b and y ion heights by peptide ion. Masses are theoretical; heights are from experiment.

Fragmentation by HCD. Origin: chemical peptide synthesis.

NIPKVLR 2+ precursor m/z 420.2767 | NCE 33
* 175.119	16 (y1)
* 228.134	4 (b2)
* 288.203	6 (y2)
* 306.713	27 (y5^2)
* 387.271	15 (y3)
* 515.366	15 (y4)
* 612.419	100 (y5)

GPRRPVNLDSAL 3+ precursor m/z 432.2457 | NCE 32
* 132.102	32 (y1)
* 203.139	3 (y2)
* 389.228	6 (b7^2)
* 445.770	5 (b8^2)
* 467.284	6 (b4)
* 503.283	100 (b9^2)
* 546.799	65 (b10^2)
* 582.318	33 (b11^2)

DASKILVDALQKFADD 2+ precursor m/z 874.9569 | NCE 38
* 134.045	3 (y1)
* 187.071	49 (b2)
* 249.072	20 (y2)
* 274.103	22 (b3)
* 320.109	7 (y3)
* 402.198	40 (b4)
* 457.253	5 (b9^2)
* 467.177	8 (y4)
* 515.282	100 (b5)
* 595.272	66 (y5)
* 628.366	37 (b6)
* 723.331	12 (y6)
* 727.435	21 (b7)
* 836.415	7 (y7)
* 842.462	11 (b8)
* 907.452	9 (y8)
* 913.499	16 (b9)
* 1022.479	9 (y9)
* 1026.583	7 (b10)
* 1121.547	7 (y10)
* 1154.642	4 (b11)
* 1234.631	8 (y11)
* 1347.715	2 (y12)

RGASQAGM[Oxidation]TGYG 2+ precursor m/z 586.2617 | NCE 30
* 239.103	56 (y2)
* 285.167	4 (b3)
* 286.151	2 (b6^2)
* 296.124	9 (y3)
* 314.662	11 (b7^2)
* 372.199	5 (b4)
* 388.179	28 (b8^2)
* 397.172	14 (y4)
* 438.703	15 (b9^2)
* 467.214	25 (b10^2)
* 500.258	21 (b5)
* 548.746	4 (b11^2)
* 571.295	30 (b6)
* 601.229	1 (y6)
* 628.316	36 (b7)
* 672.266	2 (y7)
* 775.352	42 (b8)
* 876.399	24 (b9)
* 933.421	100 (b10)

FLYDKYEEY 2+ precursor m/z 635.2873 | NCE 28
* 182.081	72 (y1)
* 261.160	98 (b2)
* 311.124	7 (y2)
* 424.223	5 (b3)
* 440.166	2 (y3)
* 480.229	1 (b7^2)
* 505.211	3 (y7^2)
* 539.250	5 (b4)
* 561.753	1 (y8^2)
* 603.230	4 (y4)
* 667.345	3 (b5)
* 731.325	15 (y5)
* 830.408	6 (b6)
* 846.352	27 (y6)
* 959.451	12 (b7)
* 1009.415	100 (y7)
* 1088.494	13 (b8)
* 1122.499	12 (y8)

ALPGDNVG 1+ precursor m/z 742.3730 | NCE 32
* 185.128	2 (b2)
* 289.151	1 (y3)
* 461.199	1 (y5)
* 558.252	100 (y6)
* 568.273	1 (b6)
* 667.341	2 (b7)
* 671.336	2 (y7)

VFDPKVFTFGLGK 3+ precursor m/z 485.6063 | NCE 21
* 204.134	1 (y2)
* 247.144	17 (b2)
* 261.158	1 (y5^2)
* 362.171	17 (b3)
* 374.240	4 (y4)
* 498.797	3 (y9^2)
* 521.308	5 (y5)
* 547.324	100 (y10^2)
* 587.319	2 (b5)
* 604.837	55 (y11^2)
* 622.356	6 (y6)
* 678.372	57 (y12^2)
* 686.387	1 (b6)
* 769.424	6 (y7)
* 833.456	1 (b7)
* 868.493	6 (y8)

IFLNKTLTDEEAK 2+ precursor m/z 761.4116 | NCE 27
* 218.150	33 (y2)
* 261.160	83 (b2)
* 476.235	33 (y4)
* 574.793	33 (y10^2)
* 631.335	100 (y11^2)
* 692.310	33 (y6)
* 704.870	67 (y12^2)
* 805.394	33 (y7)
* 906.441	100 (y8)
* 1034.536	33 (y9)
* 1148.579	50 (y10)
* 1261.663	33 (y11)
* 1304.673	17 (b11)

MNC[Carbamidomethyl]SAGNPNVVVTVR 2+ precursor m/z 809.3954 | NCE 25
* 175.119	6 (y1)
* 246.091	7 (b2)
* 274.187	3 (y2)
* 375.235	18 (y3)
* 406.121	11 (b3)
* 474.303	16 (y4)
* 493.153	3 (b4)
* 564.190	7 (b5)
* 573.372	22 (y5)
* 621.212	3 (b6)
* 672.440	3 (y6)
* 686.854	15 (y13^2)
* 735.255	15 (b7)
* 743.875	4 (y14^2)
* 786.483	2 (y7)
* 832.308	1 (b8)
* 883.536	100 (y8)
* 997.579	14 (y9)
* 1045.419	6 (b10)
* 1054.600	39 (y10)
* 1125.637	16 (y11)
* 1144.487	3 (b11)
* 1212.670	17 (y12)
* 1243.556	3 (b12)
* 1372.700	4 (y13)

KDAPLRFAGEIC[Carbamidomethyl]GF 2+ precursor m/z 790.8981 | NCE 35
* 166.086	37 (y1)
* 223.108	25 (y2)
* 244.129	16 (b2)
* 315.166	17 (b3)
* 383.138	57 (y3)
* 450.259	2 (b8^2)
* 478.769	4 (b9^2)
* 496.222	2 (y4)
* 525.303	2 (b5)
* 543.291	42 (b10^2)
* 599.833	12 (b11^2)
* 679.848	8 (b12^2)
* 681.404	8 (b6)
* 708.359	4 (b13^2)
* 828.473	4 (b7)
* 899.510	8 (b8)
* 956.531	12 (b9)
* 1056.493	4 (y9)
* 1085.574	100 (b10)
* 1169.577	2 (y10)
* 1198.658	22 (b11)
* 1266.630	19 (y11)
* 1337.667	16 (y12)
* 1452.694	6 (y13)

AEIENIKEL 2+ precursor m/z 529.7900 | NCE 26
* 132.102	17 (y1)
* 201.087	98 (b2)
* 261.145	6 (y2)
* 314.171	21 (b3)
* 389.239	39 (y3)
* 429.750	37 (y7^2)
* 443.214	7 (b4)
* 464.243	5 (b8^2)
* 494.271	4 (y8^2)
* 502.324	12 (y4)
* 557.257	8 (b5)
* 616.366	41 (y5)
* 670.341	16 (b6)
* 745.409	78 (y6)
* 798.436	4 (b7)
* 858.493	100 (y7)
* 927.478	25 (b8)
* 987.536	7 (y8)